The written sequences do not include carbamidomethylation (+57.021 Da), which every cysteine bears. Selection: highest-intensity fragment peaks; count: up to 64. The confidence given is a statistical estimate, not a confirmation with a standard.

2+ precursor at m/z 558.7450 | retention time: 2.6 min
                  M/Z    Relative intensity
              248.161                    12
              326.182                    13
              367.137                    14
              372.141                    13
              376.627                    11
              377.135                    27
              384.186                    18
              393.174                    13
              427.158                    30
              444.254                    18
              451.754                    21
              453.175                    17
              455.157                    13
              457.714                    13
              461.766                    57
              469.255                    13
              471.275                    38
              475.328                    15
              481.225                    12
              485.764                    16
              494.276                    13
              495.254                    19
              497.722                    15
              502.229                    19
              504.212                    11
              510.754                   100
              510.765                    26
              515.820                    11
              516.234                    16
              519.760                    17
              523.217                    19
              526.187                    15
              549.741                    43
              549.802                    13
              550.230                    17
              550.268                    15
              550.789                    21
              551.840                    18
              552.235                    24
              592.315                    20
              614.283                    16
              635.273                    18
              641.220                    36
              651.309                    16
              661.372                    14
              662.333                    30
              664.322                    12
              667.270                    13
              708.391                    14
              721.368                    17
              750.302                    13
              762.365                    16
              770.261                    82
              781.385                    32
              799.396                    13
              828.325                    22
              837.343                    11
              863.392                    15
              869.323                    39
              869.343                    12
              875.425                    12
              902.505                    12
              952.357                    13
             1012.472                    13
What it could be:
- DSDHADEVTK | 0.99
PTMs: none
Elemental formula: C44H69N13O21
Error: +2.1 ppm
Bonds covered: 7 of 9
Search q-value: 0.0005
Precursor neutral mass: 1115.475 Da
Residues whose order the peaks leave open: D1-S2, T9-K10
Fragment annotation: 248.161 [y_2] | 662.333 [y_6] | 799.396 [y_7] | 457.714 [y_8++] | 455.157 [b_4] | 526.187 [b_5] | 641.220 [b_6] | 770.261 [b_7] | 869.323 [b_8] | 781.385 [y_7-H2O] | 376.627 [b_7-H2O++] | 952.357 [b_9-H2O] | 427.158 [a_4] | 549.741 [p-H2O++] | 550.230 [p-NH3++] | 453.175 [int. HADE]

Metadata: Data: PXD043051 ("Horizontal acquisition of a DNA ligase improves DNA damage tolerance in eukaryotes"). Origin (species): Adineta vaga. Sample details: material: whole animal soluble protein extract. Digest: trypsin. Note that the instrument was timsTOF Pro.